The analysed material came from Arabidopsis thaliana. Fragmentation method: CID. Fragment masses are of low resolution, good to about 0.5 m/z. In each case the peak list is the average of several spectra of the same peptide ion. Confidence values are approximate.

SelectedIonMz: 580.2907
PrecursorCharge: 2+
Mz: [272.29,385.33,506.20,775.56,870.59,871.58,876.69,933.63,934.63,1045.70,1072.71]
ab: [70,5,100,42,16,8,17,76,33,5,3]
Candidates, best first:
  PEGTGGFIEPR (good)
Formula: C51H78N14O17
Theoretical neutral mass: 1158.5669 Da
Matched intensity: 73%
Source protein: Photosystem I chlorophyll a/b-binding protein 3-1, chloroplastic (LHCA3, Q9SY97)
Position in protein: 84-94
Organism: Arabidopsis thaliana
Assigned peaks:
* 272.29 = y(2)+
* 385.33 = b(4)+
* 775.56 = y(7)+
* 870.59 = b(9)-H2O+
* 871.58 = b(9)-H2O+ isotope
* 876.69 = y(8)+
* 933.63 = y(9)+
* 934.63 = y(9)+ isotope
* 1045.70 = y(10)-NH3+